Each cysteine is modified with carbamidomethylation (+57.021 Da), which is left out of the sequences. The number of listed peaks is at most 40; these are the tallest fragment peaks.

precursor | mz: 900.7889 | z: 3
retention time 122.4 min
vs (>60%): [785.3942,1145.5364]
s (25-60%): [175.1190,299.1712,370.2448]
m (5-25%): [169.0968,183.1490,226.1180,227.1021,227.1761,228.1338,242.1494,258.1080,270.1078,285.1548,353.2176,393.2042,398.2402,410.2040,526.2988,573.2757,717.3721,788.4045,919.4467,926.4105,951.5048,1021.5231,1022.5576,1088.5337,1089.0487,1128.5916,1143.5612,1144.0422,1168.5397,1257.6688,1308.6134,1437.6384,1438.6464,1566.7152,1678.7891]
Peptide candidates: {"AGLGVQPLSQALQEYPEMAELYHR": "99%"}
Modified residues: none
Formula: C120H186N32O37S
Monoisotopic mass: 2699.3377 Da
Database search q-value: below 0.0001
Source protein: Twin-arginine translocation pathway signal sequence domain protein (SPO1385, Q5LTM8)
Measured neutral mass: 2699.345 Da
Order taken from the database: A1-L3, P7-A11, L12-Q13, P16-E17, E20-H23
Annotation: y9 = 1145.54, y1 = 175.12, a5 = 370.24, b4 = 299.17, b11 = 1022.56, internal PE = 227.10, y10 = 1308.61, y11 isotope = 1438.65, b5 = 398.24, b6 = 526.30, y9++ = 573.28, y7 = 919.45, y11 = 1437.64, y5 = 717.37, y6 = 788.40, internal GVQ = 285.15, y13 = 1678.79, internal VQ = 228.13, b3 = 242.15, internal QP = 226.12, internal QE = 258.11

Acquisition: Species in the dataset: Alteromonas macleodii and Ruegeria pomeroyi DSS-3. Sample conditions: strain: DSS-3; material: cells; medium: glucose + acetate. Digestion: trypsin. The experiment used Orbitrap Fusion as its mass spectrometer.